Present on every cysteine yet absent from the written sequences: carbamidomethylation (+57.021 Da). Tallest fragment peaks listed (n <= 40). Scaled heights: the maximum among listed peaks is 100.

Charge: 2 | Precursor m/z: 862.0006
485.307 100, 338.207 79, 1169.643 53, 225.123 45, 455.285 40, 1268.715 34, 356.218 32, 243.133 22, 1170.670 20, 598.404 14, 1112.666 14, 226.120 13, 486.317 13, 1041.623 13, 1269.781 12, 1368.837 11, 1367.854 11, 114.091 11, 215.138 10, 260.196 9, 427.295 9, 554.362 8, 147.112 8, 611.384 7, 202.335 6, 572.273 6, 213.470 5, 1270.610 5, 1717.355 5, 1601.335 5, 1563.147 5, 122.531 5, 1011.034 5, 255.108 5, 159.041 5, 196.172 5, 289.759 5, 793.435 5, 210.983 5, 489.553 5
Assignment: [+42.0106]-VTLVVGASQDIIPQLK (99%)
Modified residues: acetylation on the N-terminus
Chemical formula: C78H135N19O24
Monoisotopic mass: 1721.9927 Da
Precursor error: -3.5 ppm
Intensity explained: 68%
Protein match: Catechol O-methyltransferase (COMT, P21964)
Taxon: Homo sapiens
Measured neutral mass: 1721.987 Da
Fragment matches: 147.112 (y1), 260.196 (y2), 485.307 (y4), 1169.643 (y11), 1268.715 (y12), 243.133 (b2), 356.218 (b3), 455.285 (b4), 225.123 (b2-18), 338.207 (b3-18), 114.091 (a1), 215.138 (a2), 226.120 (internal-PQ)

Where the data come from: The material is from Homo sapiens. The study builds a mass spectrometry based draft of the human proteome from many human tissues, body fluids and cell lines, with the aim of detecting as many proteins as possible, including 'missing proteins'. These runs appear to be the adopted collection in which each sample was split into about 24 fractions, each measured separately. Peptides were generated by digestion with trypsin. Fragmentation | HCD.